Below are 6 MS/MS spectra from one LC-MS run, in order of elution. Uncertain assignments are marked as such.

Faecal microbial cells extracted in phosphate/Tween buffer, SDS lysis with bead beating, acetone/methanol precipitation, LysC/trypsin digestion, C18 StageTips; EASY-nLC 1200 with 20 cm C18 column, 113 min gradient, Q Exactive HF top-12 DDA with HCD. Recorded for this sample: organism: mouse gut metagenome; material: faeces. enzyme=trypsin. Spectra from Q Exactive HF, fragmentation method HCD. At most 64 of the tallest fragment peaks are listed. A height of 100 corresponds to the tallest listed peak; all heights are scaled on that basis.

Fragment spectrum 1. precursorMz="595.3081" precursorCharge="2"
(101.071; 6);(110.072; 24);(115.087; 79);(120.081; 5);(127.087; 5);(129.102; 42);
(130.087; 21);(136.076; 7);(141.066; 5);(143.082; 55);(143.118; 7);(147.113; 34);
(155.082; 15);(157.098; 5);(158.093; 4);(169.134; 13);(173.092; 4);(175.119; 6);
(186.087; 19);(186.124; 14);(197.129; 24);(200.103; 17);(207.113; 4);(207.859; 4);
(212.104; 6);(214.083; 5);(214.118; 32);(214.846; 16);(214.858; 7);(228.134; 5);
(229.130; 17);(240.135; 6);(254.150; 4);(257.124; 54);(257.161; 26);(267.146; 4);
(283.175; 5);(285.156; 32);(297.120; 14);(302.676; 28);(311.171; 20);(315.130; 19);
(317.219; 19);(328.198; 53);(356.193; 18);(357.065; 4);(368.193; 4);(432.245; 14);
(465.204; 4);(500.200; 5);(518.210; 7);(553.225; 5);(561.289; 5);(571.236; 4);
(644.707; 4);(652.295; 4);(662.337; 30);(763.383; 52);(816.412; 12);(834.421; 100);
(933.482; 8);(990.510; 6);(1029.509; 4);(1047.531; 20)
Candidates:
1. AAGGVSRMSD(+14.02)PK | outside chance
2. AAGGVSR(+14.02)MSDPK | outside chance
Ions assigned, taking the likeliest candidate:
(101.071; 6) <unknown>;(110.072; 24) <unknown>;(115.087; 79) <a(2)>;(120.081; 5) <unknown>;(127.087; 5) <unknown>;(129.102; 42) <y(1)-H2O>;
(130.087; 21) <y(1)-NH3>;(136.076; 7) <unknown>;(141.066; 5) <unknown>;(143.082; 55) <b(2)>;(143.118; 7) <unknown>;(147.113; 34) <y(1)>;
(155.082; 15) <unknown>;(157.098; 5) <unknown>;(158.093; 4) <unknown>;(169.134; 13) <unknown>;(173.092; 4) <unknown>;(175.119; 6) <unknown>;
(186.087; 19) <internal AGG>;(186.124; 14) <unknown>;(197.129; 24) <unknown>;(200.103; 17) <b(3)>;(207.113; 4) <unknown>;(207.859; 4) <unknown>;
(212.104; 6) <unknown>;(214.083; 5) <unknown>;(214.118; 32) <internal GGV>;(214.846; 16) <unknown>;(214.858; 7) <unknown>;(228.134; 5) <unknown>;
(229.130; 17) <a(4)>;(240.135; 6) <unknown>;(254.150; 4) <unknown>;(257.124; 54) <b(4)>;(257.161; 26) <unknown>;(267.146; 4) <unknown>;
(283.175; 5) <unknown>;(285.156; 32) <internal AGGV>;(297.120; 14) <unknown>;(302.676; 28) <unknown>;(311.171; 20) <unknown>;(315.130; 19) <unknown>;
(317.219; 19) <unknown>;(328.198; 53) <a(5)>;(356.193; 18) <b(5)>;(357.065; 4) <unknown>;(368.193; 4) <unknown>;(432.245; 14) <unknown>;
(465.204; 4) <unknown>;(500.200; 5) <unknown>;(518.210; 7) <unknown>;(553.225; 5) <unknown>;(561.289; 5) <unknown>;(571.236; 4) <unknown>;
(644.707; 4) <unknown>;(652.295; 4) <unknown>;(662.337; 30) <unknown>;(763.383; 52) <unknown>;(816.412; 12) <unknown>;(834.421; 100) <y(7)>;
(933.482; 8) <y(8)>;(990.510; 6) <y(9)>;(1029.509; 4) <y(10)-H2O>;(1047.531; 20) <y(10)>

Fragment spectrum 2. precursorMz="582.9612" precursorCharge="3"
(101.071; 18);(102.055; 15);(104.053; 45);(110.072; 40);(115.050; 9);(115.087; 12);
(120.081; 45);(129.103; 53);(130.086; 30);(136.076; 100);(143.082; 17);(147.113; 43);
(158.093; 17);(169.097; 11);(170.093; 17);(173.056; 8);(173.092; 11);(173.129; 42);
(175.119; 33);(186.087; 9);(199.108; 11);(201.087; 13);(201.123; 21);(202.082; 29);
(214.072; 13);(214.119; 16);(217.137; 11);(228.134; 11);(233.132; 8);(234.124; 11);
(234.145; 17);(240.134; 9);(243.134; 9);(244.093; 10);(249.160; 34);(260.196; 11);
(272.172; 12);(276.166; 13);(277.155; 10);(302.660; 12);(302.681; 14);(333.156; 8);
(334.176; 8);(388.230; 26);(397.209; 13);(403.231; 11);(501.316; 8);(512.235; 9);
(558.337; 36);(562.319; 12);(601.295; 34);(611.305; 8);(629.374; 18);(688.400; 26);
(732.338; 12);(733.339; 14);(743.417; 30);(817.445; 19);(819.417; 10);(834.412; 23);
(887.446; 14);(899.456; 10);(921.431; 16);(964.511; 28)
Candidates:
1. MGAQTSEANINAGIAAAR with an M+1 precursor | probable
Modified residues: none | Chemical formula: C70H120N24O26S | Calculated mass: 1744.8526 Da
Ions assigned:
(101.071; 18) <imm(Q)>;(102.055; 15) <imm(E)>;(104.053; 45) <imm(M)>;(110.072; 40) <unknown>;(115.050; 9) <unknown>;(115.087; 12) <unknown>;
(120.081; 45) <unknown>;(129.103; 53) <unknown>;(130.086; 30) <unknown>;(136.076; 100) <unknown>;(143.082; 17) <unknown>;(147.113; 43) <unknown>;
(158.093; 17) <y(1)-NH3>;(169.097; 11) <unknown>;(170.093; 17) <unknown>;(173.056; 8) <unknown>;(173.092; 11) <unknown>;(173.129; 42) <unknown>;
(175.119; 33) <y(1)>;(186.087; 9) <unknown>;(199.108; 11) <unknown>;(201.087; 13) <unknown>;(201.123; 21) <unknown>;(202.082; 29) <unknown>;
(214.072; 13) <unknown>;(214.119; 16) <unknown>;(217.137; 11) <unknown>;(228.134; 11) <unknown>;(233.132; 8) <unknown>;(234.124; 11) <unknown>;
(234.145; 17) <unknown>;(240.134; 9) <unknown>;(243.134; 9) <unknown>;(244.093; 10) <unknown>;(249.160; 34) <unknown>;(260.196; 11) <unknown>;
(272.172; 12) <unknown>;(276.166; 13) <unknown>;(277.155; 10) <unknown>;(302.660; 12) <unknown>;(302.681; 14) <unknown>;(333.156; 8) <unknown>;
(334.176; 8) <unknown>;(388.230; 26) <y(4)>;(397.209; 13) <unknown>;(403.231; 11) <unknown>;(501.316; 8) <y(5)>;(512.235; 9) <unknown>;
(558.337; 36) <y(6)>;(562.319; 12) <unknown>;(601.295; 34) <unknown>;(611.305; 8) <unknown>;(629.374; 18) <y(7)>;(688.400; 26) <unknown>;
(732.338; 12) <unknown>;(733.339; 14) <unknown>;(743.417; 30) <y(8)>;(817.445; 19) <unknown>;(819.417; 10) <unknown>;(834.412; 23) <unknown>;
(887.446; 14) <unknown>;(899.456; 10) <unknown>;(921.431; 16) <unknown>;(964.511; 28) <unknown>

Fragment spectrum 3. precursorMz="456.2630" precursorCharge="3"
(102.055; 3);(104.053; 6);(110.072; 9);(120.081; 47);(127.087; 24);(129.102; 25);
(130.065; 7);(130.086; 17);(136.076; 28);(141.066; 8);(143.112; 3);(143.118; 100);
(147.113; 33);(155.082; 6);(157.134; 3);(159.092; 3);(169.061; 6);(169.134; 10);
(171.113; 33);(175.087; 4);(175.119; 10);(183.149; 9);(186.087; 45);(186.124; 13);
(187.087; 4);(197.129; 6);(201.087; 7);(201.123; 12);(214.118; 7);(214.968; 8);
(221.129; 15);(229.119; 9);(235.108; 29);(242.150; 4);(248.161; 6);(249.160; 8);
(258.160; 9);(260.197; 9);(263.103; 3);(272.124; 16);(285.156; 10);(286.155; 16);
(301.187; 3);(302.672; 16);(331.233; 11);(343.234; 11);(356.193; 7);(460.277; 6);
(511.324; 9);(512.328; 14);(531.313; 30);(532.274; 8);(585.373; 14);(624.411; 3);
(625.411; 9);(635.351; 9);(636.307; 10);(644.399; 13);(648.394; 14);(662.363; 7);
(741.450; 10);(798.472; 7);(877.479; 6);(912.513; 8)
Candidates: not identified

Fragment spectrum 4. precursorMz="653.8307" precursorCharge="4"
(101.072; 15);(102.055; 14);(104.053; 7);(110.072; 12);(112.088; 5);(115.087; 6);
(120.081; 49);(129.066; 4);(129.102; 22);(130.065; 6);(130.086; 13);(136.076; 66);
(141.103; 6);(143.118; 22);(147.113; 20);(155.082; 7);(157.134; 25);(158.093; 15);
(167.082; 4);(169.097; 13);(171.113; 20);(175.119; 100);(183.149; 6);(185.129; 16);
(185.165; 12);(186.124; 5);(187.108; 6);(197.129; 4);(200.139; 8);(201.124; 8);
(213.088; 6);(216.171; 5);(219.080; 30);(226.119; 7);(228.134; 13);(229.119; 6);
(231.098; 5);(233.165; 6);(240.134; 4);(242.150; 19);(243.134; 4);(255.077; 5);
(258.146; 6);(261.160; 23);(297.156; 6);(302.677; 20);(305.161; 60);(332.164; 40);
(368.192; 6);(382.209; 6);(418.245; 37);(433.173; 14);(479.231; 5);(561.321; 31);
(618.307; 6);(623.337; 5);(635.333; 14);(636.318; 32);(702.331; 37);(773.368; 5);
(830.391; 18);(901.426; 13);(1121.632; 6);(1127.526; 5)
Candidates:
1. ETYGIEPAAAAVAVAAGPAAGAPAEEEK with an M+1 precursor | uncertain
Ions assigned:
(101.072; 15) <unknown>;(102.055; 14) <a(1)>;(104.053; 7) <unknown>;(110.072; 12) <unknown>;(112.088; 5) <unknown>;(115.087; 6) <unknown>;
(120.081; 49) <unknown>;(129.066; 4) <unknown>;(129.102; 22) <y(1)-H2O>;(130.065; 6) <unknown>;(130.086; 13) <y(1)-NH3>;(136.076; 66) <imm(Y)>;
(141.103; 6) <unknown>;(143.118; 22) <unknown>;(147.113; 20) <y(1)>;(155.082; 7) <unknown>;(157.134; 25) <unknown>;(158.093; 15) <unknown>;
(167.082; 4) <unknown>;(169.097; 13) <unknown>;(171.113; 20) <unknown>;(175.119; 100) <unknown>;(183.149; 6) <unknown>;(185.129; 16) <unknown>;
(185.165; 12) <unknown>;(186.124; 5) <unknown>;(187.108; 6) <unknown>;(197.129; 4) <unknown>;(200.139; 8) <unknown>;(201.124; 8) <unknown>;
(213.088; 6) <b(2)-H2O>;(216.171; 5) <unknown>;(219.080; 30) <unknown>;(226.119; 7) <internal AGP>;(228.134; 13) <unknown>;(229.119; 6) <unknown>;
(231.098; 5) <b(2)>;(233.165; 6) <unknown>;(240.134; 4) <internal PAA>;(242.150; 19) <internal AAV>;(243.134; 4) <unknown>;(255.077; 5) <unknown>;
(258.146; 6) <y(2)-H2O>;(261.160; 23) <unknown>;(297.156; 6) <internal AAGP>;(302.677; 20) <unknown>;(305.161; 60) <unknown>;(332.164; 40) <unknown>;
(368.192; 6) <internal PAAGA>;(382.209; 6) <internal PAAAA>;(418.245; 37) <unknown>;(433.173; 14) <b(4)-H2O>;(479.231; 5) <unknown>;(561.321; 31) <unknown>;
(618.307; 6) <unknown>;(623.337; 5) <unknown>;(635.333; 14) <unknown>;(636.318; 32) <unknown>;(702.331; 37) <y(6)>;(773.368; 5) <y(7)>;
(830.391; 18) <y(8)>;(901.426; 13) <y(9)>;(1121.632; 6) <unknown>;(1127.526; 5) <unknown>

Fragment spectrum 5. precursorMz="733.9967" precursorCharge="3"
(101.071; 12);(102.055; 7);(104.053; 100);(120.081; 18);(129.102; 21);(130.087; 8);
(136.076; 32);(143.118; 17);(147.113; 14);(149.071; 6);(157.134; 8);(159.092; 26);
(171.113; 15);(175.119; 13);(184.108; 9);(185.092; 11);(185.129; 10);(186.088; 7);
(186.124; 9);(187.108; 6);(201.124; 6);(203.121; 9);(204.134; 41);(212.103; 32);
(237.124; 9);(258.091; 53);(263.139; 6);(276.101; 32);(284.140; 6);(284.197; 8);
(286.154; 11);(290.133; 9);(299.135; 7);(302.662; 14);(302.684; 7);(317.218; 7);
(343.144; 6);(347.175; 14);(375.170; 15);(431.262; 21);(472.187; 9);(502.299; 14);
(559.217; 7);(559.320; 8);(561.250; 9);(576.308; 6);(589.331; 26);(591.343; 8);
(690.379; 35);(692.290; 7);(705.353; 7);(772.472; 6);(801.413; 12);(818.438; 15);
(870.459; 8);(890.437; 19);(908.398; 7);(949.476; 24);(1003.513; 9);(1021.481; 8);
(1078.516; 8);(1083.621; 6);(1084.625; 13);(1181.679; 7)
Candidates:
1. GSMVWMSPNMEMQTSAGGLGK with an M+1 precursor | probable
2. GSMVWMSPN(+0.98)MEMQTSAGGLGK | outside chance
Modified residues: none | Chemical formula: C91H147N25O30S4 | Calculated mass: 2197.9629 Da
Ions assigned, taking the likeliest candidate:
(101.071; 12) <imm(Q)>;(102.055; 7) <imm(E)>;(104.053; 100) <imm(M)>;(120.081; 18) <unknown>;(129.102; 21) <y(1)-H2O>;(130.087; 8) <y(1)-NH3>;
(136.076; 32) <unknown>;(143.118; 17) <internal GL-CO>;(147.113; 14) <y(1)>;(149.071; 6) <unknown>;(157.134; 8) <unknown>;(159.092; 26) <imm(W)>;
(171.113; 15) <internal GL>;(175.119; 13) <unknown>;(184.108; 9) <internal PN-CO>;(185.092; 11) <internal SP>;(185.129; 10) <unknown>;(186.088; 7) <internal AGG>;
(186.124; 9) <y(2)-H2O>;(187.108; 6) <y(2)-NH3>;(201.124; 6) <unknown>;(203.121; 9) <unknown>;(204.134; 41) <y(2)>;(212.103; 32) <internal PN>;
(237.124; 9) <unknown>;(258.091; 53) <b(3)-H2O>;(263.139; 6) <unknown>;(276.101; 32) <b(3)>;(284.140; 6) <unknown>;(284.197; 8) <unknown>;
(286.154; 11) <internal VW>;(290.133; 9) <unknown>;(299.135; 7) <internal SPN>;(302.662; 14) <unknown>;(302.684; 7) <unknown>;(317.218; 7) <y(3)>;
(343.144; 6) <internal PNM>;(347.175; 14) <a(4)>;(375.170; 15) <b(4)>;(431.262; 21) <y(5)>;(472.187; 9) <internal PNME>;(502.299; 14) <y(6)>;
(559.217; 7) <unknown>;(559.320; 8) <unknown>;(561.250; 9) <b(5)>;(576.308; 6) <unknown>;(589.331; 26) <y(7)>;(591.343; 8) <unknown>;
(690.379; 35) <y(8)>;(692.290; 7) <b(6)>;(705.353; 7) <unknown>;(772.472; 6) <unknown>;(801.413; 12) <y(9)-NH3>;(818.438; 15) <y(9)>;
(870.459; 8) <unknown>;(890.437; 19) <unknown>;(908.398; 7) <unknown>;(949.476; 24) <y(10)>;(1003.513; 9) <unknown>;(1021.481; 8) <unknown>;
(1078.516; 8) <y(11)>;(1083.621; 6) <unknown>;(1084.625; 13) <unknown>;(1181.679; 7) <unknown>

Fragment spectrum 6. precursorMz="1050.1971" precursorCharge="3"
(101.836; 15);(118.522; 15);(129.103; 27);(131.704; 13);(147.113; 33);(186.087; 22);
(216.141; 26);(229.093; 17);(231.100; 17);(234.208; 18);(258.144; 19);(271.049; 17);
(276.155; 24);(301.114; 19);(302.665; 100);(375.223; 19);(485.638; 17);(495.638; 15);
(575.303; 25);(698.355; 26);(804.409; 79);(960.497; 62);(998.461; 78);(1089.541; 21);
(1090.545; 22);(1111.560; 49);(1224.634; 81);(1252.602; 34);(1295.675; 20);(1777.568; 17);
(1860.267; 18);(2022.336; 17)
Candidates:
1. RVNQAEGQDLIATSANNLYEGVTQAEVEK with an M+1 precursor | probable
Modified residues: none | Chemical formula: C132H215N39O50 | Calculated mass: 3146.5480 Da
Ions assigned:
(101.836; 15) <unknown>;(118.522; 15) <unknown>;(129.103; 27) <y(1)-H2O>;(131.704; 13) <unknown>;(147.113; 33) <y(1)>;(186.087; 22) <internal GQ>;
(216.141; 26) <unknown>;(229.093; 17) <internal NN>;(231.100; 17) <unknown>;(234.208; 18) <unknown>;(258.144; 19) <y(2)-H2O>;(271.049; 17) <unknown>;
(276.155; 24) <y(2)>;(301.114; 19) <internal GQD>;(302.665; 100) <unknown>;(375.223; 19) <y(3)>;(485.638; 17) <unknown>;(495.638; 15) <unknown>;
(575.303; 25) <y(5)>;(698.355; 26) <b(6)>;(804.409; 79) <y(7)>;(960.497; 62) <y(9)>;(998.461; 78) <b(9)>;(1089.541; 21) <y(10)>;
(1090.545; 22) <y(10) isotope>;(1111.560; 49) <b(10)>;(1224.634; 81) <b(11)>;(1252.602; 34) <y(11)>;(1295.675; 20) <b(12)>;(1777.568; 17) <unknown>;
(1860.267; 18) <unknown>;(2022.336; 17) <unknown>